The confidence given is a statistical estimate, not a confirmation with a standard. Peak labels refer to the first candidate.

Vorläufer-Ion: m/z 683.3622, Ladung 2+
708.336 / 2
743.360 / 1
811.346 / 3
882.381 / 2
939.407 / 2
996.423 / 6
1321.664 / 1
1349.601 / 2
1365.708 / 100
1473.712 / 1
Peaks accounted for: 1365.708 [prec], 743.360 [b6]
Peptide call: SRLEQEIATYR - low
Measured neutral mass: 1364.710 Da

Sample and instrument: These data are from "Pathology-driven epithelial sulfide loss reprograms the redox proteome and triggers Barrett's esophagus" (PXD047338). Organism of origin: Homo sapiens. Biopsies lysed in HEN buffer with NBF-Cl; persulfidated proteins enriched (dimedone-based switch) or total proteome after methanol/chloroform precipitation; trypsin digestion, HLB desalting; nanoLC C18 gradient, timsTOF Pro 2 PASEF DDA; PEAKS Online. Sample details: material: esophageal biopsy. The digest was prepared with trypsin. Mass spectrometer used: timsTOF Pro 2.